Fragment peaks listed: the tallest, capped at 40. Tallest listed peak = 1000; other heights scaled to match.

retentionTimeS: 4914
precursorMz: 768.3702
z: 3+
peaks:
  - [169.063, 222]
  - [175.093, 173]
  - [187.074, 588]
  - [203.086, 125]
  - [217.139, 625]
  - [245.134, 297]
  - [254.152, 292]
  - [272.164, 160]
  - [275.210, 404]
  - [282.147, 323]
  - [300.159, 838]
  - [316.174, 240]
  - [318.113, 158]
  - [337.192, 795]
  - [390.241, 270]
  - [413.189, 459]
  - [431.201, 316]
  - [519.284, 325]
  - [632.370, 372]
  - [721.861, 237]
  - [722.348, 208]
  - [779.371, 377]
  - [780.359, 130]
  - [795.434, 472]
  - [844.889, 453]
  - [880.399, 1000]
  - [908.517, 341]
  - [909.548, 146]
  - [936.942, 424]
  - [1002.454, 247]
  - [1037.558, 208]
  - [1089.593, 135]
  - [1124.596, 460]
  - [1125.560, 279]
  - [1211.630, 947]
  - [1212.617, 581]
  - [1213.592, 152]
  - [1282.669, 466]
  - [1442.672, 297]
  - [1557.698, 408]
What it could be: not identified

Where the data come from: The sample comes from Homo sapiens. Human proximal tubular HK-2 cells were exposed to sodium oxalate (with sodium selenite also studied) to investigate oxalate-induced injury and ferroptosis by label-free proteomics. These runs hold untreated HK-2 cells and sodium oxalate-treated cells, three replicates each. The sample: strain: HK-2; material: cells. Digest: trypsin. Spectra from Q Exactive, fragmentation method HCD.